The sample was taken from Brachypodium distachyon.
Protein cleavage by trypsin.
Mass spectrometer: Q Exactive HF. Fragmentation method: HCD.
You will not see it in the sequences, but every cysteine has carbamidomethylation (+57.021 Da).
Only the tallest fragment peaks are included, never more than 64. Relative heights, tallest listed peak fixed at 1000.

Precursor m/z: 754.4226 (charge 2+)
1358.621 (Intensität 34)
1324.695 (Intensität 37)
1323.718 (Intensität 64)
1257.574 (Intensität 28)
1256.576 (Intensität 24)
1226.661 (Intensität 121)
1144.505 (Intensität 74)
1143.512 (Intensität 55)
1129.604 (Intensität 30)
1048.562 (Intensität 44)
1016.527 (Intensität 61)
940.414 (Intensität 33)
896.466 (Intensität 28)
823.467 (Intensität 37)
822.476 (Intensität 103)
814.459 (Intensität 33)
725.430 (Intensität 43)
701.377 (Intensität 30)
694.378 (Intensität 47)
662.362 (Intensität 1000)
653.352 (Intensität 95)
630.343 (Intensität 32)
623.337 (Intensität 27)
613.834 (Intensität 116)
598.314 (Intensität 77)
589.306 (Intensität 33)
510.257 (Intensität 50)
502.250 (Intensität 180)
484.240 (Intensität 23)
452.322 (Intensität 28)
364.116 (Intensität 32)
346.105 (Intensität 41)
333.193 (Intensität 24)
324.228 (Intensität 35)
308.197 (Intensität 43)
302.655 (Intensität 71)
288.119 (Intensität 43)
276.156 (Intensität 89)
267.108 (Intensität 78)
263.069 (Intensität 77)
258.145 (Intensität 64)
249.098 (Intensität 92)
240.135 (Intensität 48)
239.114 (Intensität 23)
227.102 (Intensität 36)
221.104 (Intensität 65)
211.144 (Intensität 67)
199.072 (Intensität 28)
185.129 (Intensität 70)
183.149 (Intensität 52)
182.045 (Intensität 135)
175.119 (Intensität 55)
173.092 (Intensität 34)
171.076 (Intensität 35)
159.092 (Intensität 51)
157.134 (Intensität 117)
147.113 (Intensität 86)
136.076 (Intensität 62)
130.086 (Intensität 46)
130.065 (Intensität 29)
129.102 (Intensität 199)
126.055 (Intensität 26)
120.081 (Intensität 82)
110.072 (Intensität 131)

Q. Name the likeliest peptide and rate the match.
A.
1) ALPPLSDLAKPEEK (0.99)

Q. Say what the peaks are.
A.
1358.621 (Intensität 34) ?
1324.695 (Intensität 37) ?
1323.718 (Intensität 64) y_12
1257.574 (Intensität 28) ?
1256.576 (Intensität 24) ?
1226.661 (Intensität 121) y_11
1144.505 (Intensität 74) ?
1143.512 (Intensität 55) ?
1129.604 (Intensität 30) y_10
1048.562 (Intensität 44) ?
1016.527 (Intensität 61) y_9
940.414 (Intensität 33) ?
896.466 (Intensität 28) ?
823.467 (Intensität 37) ?
822.476 (Intensität 103) ?
814.459 (Intensität 33) y_7
725.430 (Intensität 43) ?
701.377 (Intensität 30) y_6
694.378 (Intensität 47) b_7
662.362 (Intensität 1000) y_12^2+
653.352 (Intensität 95) y_12-18^2+
630.343 (Intensität 32) y_5
623.337 (Intensität 27) internal PPLSDL
613.834 (Intensität 116) y_11^2+
598.314 (Intensität 77) ?
589.306 (Intensität 33) ?
510.257 (Intensität 50) internal PPLSD
502.250 (Intensität 180) y_4
484.240 (Intensität 23) y_4-18
452.322 (Intensität 28) ?
364.116 (Intensität 32) ?
346.105 (Intensität 41) ?
333.193 (Intensität 24) ?
324.228 (Intensität 35) ?
308.197 (Intensität 43) internal LPP
302.655 (Intensität 71) ?
288.119 (Intensität 43) ?
276.156 (Intensität 89) y_2
267.108 (Intensität 78) ?
263.069 (Intensität 77) ?
258.145 (Intensität 64) y_2-18
249.098 (Intensität 92) ?
240.135 (Intensität 48) ?
239.114 (Intensität 23) ?
227.102 (Intensität 36) internal PE
221.104 (Intensität 65) ?
211.144 (Intensität 67) internal LP
199.072 (Intensität 28) ?
185.129 (Intensität 70) b_2
183.149 (Intensität 52) internal LP-28
182.045 (Intensität 135) ?
175.119 (Intensität 55) ?
173.092 (Intensität 34) ?
171.076 (Intensität 35) ?
159.092 (Intensität 51) ?
157.134 (Intensität 117) a_2
147.113 (Intensität 86) y_1
136.076 (Intensität 62) ?
130.086 (Intensität 46) y_1-17
130.065 (Intensität 29) ?
129.102 (Intensität 199) y_1-18
126.055 (Intensität 26) ?
120.081 (Intensität 82) ?
110.072 (Intensität 131) ?

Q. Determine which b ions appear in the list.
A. b2 and b7.

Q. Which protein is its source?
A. Probable glutamyl endopeptidase, chloroplastic (LOC100833428, I1H682), residues 119 to 132.

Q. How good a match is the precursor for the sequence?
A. The m/z calculates to 754.4220, so the error is +0.9 ppm.